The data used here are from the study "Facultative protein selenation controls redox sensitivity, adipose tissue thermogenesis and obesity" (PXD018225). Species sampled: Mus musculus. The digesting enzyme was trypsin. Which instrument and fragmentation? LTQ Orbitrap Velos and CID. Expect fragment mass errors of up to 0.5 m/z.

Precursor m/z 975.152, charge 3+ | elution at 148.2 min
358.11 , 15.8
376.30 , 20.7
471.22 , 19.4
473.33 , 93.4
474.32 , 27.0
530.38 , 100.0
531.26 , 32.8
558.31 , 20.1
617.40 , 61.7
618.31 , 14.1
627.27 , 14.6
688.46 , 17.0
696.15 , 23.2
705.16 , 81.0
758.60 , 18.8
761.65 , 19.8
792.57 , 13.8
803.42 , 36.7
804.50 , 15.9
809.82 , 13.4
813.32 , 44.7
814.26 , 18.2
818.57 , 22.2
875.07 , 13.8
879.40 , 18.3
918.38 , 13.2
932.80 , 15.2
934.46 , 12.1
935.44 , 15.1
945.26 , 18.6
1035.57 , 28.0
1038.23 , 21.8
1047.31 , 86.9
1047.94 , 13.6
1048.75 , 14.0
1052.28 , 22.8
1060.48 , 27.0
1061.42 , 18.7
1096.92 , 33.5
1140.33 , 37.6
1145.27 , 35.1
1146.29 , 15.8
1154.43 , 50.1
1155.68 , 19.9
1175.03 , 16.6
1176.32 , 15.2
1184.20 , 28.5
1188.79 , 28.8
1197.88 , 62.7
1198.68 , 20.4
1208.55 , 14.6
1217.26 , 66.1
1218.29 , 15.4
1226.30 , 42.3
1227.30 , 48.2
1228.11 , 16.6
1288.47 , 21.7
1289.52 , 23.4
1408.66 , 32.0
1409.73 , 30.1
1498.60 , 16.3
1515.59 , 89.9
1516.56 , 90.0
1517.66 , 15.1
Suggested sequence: C[Nethylmaleimide]ELSSSVQTDINLPYLTMDASGPK[TMT6plex] (99%)
Explained intensity: 82%; Bonds covered: 19 of 23; Source protein: Stress-70 protein, mitochondrial (Hspa9, P38647); Residues: 317-340; Stretches of unproven order: C1-E2, Q8-T9, P14-L16
Ion assignments:
358.11	b2+
376.30	y1+
471.22	b3+
473.33	y2+
474.32	y2+ M+1
530.38	y3+
531.26	y3+ M+1
558.31	b4+
617.40	y4+
618.31	y4+ M+1
627.27	b5-H2O+
688.46	y5+
705.16	y11++
758.60	b13++
761.65	y12++
803.42	y6+
804.50	y6+ M+1
813.32	b7-H2O+
814.26	b7-H2O+ M+1
818.57	y13++
875.07	y14++
879.40	b15-H2O++
932.80	y15++
934.46	y7+
945.26	b16++
1035.57	y8+
1038.23	y17-H2O++
1047.31	y17++
1060.48	b9+
1061.42	b9+ M+1
1096.92	y18++
1140.33	y19++
1145.27	b20-H2O++
1154.43	b20++
1188.79	b21-H2O++
1197.88	b21++
1217.26	b22-H2O++
1226.30	b22++
1227.30	y21++
1288.47	b11+
1408.66	y11+
1409.73	y11+ M+1
1515.59	b13+
1516.56	b13+ M+1